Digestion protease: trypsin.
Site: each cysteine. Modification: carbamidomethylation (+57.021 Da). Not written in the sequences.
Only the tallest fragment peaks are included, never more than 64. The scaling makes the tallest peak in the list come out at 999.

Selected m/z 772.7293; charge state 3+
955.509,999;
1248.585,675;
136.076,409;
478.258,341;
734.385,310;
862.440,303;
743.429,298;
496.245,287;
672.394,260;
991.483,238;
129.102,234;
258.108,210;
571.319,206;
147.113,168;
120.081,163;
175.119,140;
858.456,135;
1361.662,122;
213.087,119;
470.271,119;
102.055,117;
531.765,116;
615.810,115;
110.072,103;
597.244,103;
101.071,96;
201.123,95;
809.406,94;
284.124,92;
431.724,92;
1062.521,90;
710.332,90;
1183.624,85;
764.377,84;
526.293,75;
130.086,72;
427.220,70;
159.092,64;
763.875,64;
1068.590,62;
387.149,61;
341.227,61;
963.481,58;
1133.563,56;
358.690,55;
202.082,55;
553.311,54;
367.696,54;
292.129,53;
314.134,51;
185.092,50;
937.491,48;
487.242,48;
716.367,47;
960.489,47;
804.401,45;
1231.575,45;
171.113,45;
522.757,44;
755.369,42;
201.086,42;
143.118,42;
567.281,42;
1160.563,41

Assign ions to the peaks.
immonium Q (101.071), immonium E (102.055), y1-18 (129.102), y1-17 (130.086), immonium Y (136.076), y1 (147.113), PD-28 internal (185.092), EA internal (201.086), PD internal (213.087), QE internal (258.108), PDA internal (284.124), YQ internal (292.129), PTD internal (314.134), b3 (341.227), b6-18(2+) (358.690), b6(2+) (367.696), EAAD internal (387.149), PTDL internal (427.220), b7(2+) (431.724), b4 (470.271), y9(2+) (478.258), b8-18(2+) (487.242), b8(2+) (496.245), b9-18(2+) (522.757), b9(2+) (531.765), b5-18 (553.311), b10(2+) (567.281), b5 (571.319), y6 (672.394), b6-18 (716.367), b6 (734.385), y7 (743.429), y8 (858.456), b7 (862.440), y9-18 (937.491), y9 (955.509), b8 (991.483), b9 (1062.521), y10 (1068.590), b10 (1133.563), y11 (1183.624), b11 (1248.585), b12 (1361.662)

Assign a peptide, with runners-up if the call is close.
RAIETYQEAADLPDAPTDLVK
Match probability: 99%

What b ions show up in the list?
b3, b4, b5, b6, b7, b8, b9, b10, b11 and b12.

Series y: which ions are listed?
y1, y6, y7, y8, y9, y10 and y11.

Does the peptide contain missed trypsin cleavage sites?
missed=1; after R1.